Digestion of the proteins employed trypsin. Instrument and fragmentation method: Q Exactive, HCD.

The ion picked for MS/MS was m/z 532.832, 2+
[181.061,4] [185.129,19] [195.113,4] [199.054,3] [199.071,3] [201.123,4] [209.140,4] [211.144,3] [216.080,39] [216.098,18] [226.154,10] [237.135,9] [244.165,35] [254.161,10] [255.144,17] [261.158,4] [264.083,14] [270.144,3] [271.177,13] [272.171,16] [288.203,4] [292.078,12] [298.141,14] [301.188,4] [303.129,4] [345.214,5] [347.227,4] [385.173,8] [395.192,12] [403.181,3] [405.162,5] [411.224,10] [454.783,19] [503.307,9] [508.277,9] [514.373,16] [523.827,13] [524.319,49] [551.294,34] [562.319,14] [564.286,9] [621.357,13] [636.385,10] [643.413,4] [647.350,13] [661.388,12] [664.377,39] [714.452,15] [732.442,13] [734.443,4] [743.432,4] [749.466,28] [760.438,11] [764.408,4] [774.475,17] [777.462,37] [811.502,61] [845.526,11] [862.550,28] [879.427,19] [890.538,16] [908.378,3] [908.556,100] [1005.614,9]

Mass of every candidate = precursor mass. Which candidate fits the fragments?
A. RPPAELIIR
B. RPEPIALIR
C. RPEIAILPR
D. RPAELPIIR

Candidate A.

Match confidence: 0.99
Labelled peaks: 908.56 is y8; 811.50 is y7; 524.32 is precursor-NH3^2; 664.38 is b6; 777.46 is b7; 551.29 is b5; 862.55 is a8; 749.47 is a7; 454.78 is y8^2; 890.54 is b8; 514.37 is y4; 714.45 is y6; 298.14 is int(PAE); 523.83 is precursor-H2O^2; 621.36 is int(PPAELI); 647.35 is b6-NH3; 271.18 is y2-NH3; 395.19 is int(PPAE); 760.44 is b7-NH3; 411.22 is int(PAEL); 254.16 is b2; 636.39 is a6; 508.28 is int(PPAEL); 237.14 is b2-NH3; 643.41 is y5; 195.11 is int(PP); 288.20 is y2
Likely co-fragmented peptide: C[Carbamidomethyl]MLVSQSLK [z=2] - 292.08 is b2; 347.23 is y3; 405.16 is b3; 562.32 is y5; 661.39 is y6; 774.48 is y7